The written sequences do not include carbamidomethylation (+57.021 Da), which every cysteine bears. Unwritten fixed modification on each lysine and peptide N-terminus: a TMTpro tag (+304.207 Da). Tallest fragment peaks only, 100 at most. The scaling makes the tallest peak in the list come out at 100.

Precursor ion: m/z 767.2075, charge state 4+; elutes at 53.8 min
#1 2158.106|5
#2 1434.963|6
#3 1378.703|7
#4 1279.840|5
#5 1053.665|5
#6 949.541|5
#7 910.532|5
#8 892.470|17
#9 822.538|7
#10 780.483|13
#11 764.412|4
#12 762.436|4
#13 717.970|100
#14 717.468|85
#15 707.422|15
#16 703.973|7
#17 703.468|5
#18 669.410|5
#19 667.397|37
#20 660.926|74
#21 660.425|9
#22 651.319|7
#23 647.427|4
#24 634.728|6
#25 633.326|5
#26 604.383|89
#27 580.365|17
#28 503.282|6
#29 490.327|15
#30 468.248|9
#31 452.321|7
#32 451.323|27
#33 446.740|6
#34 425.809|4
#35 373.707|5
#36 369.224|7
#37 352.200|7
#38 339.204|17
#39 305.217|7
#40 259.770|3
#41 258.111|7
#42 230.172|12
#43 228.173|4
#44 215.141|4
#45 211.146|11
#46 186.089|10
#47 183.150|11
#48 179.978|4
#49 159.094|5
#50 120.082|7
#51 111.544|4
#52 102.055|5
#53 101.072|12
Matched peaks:
* 451.323 = y(1)
* 580.365 = y(2)
* 667.397 = y(3)
* 780.483 = y(4)
* 425.809 = b(2)(2+)
* 490.327 = b(3)(2+)
* 604.383 = b(5)(2+)
* 660.926 = b(6)(2+)
* 717.468 = b(7)(2+)
* 822.538 = b(9)(2+)
* 183.150 = LP-CO internal
* 186.089 = AN internal
* 211.146 = LP internal
* 258.111 = QE internal
* 339.204 = PLQ internal
* 468.248 = PLQE internal
* 101.072 = immonium Q
* 102.055 = immonium E
* 305.217 = whole tag
* 717.970 = b(7)(2+) 13C
Sequences that fit: {"KLELDILPLQEANAELSEK": "high"}
Mods: only the fixed ones; Formula: C119[13C]21H236N26[15N]6O42; Explained intensity: 73%; Measured neutral mass: 3064.801 Da
Likely co-fragmented peptide: DGSSIQIAFEEIPQLPPR/3 at m/z 767.76, with y(3) 369.224, y(6) 707.422, b(5) 764.412, b(6) 892.470

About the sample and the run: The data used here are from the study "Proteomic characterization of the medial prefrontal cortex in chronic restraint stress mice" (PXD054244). The biological material was derived from Mus musculus. Medial prefrontal cortex lysed in SDS buffer with protease inhibitors, reduced with DTT, alkylated with iodoacetamide, acetone precipitated, digested, TMT labelled; LC-MS/MS on Orbitrap Fusion Lumos. Conditions of this sample: material: medial prefrontal cortex. Digestion: trypsin. The experiment used Orbitrap Fusion Lumos as its mass spectrometer.